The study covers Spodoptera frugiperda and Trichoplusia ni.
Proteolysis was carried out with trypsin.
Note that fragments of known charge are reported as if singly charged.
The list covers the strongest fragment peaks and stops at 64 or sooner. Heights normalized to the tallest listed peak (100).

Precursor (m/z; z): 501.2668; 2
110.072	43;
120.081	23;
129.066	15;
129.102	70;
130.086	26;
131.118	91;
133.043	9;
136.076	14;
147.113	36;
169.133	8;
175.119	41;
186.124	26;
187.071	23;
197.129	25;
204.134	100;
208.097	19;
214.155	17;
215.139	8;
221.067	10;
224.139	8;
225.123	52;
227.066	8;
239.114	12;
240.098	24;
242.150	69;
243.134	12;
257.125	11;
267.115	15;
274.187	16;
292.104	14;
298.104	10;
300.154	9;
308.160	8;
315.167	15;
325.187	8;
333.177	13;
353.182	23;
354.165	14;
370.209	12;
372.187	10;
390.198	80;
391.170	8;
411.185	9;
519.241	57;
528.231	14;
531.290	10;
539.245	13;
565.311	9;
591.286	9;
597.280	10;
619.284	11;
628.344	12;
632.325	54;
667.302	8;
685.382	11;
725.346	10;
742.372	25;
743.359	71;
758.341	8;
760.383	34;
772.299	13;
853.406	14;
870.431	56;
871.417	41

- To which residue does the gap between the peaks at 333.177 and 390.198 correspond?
  They sit 57.021 apart, and that matches glycine (G) (residue mass 57.021).

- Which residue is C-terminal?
  Lysine (K).

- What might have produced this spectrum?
  IQQLEGEGK (confidence 0.99)

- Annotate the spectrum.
  y1-H2O+ (129.102), y1-NH3+ (130.086), y1+ (147.113), y2-H2O+ (186.124), int EG (187.071), y2+ (204.134), a2+ (214.155), int LE-CO (215.139), b2-H2O+ (224.139), b2-NH3+ (225.123), b2+ (242.150), int LE (243.134), int QQ (257.125), int LEG (300.154), y3-H2O+ (315.167), y3+ (333.177), b3-NH3+ (353.182), b3+ (370.209), y4-H2O+ (372.187), y4+ (390.198), y5+ (519.241), y6+ (632.325), y7-H2O+ (742.372), y7-NH3+ (743.359), y7+ (760.383), y8-H2O+ (870.431), y8-NH3+ (871.417)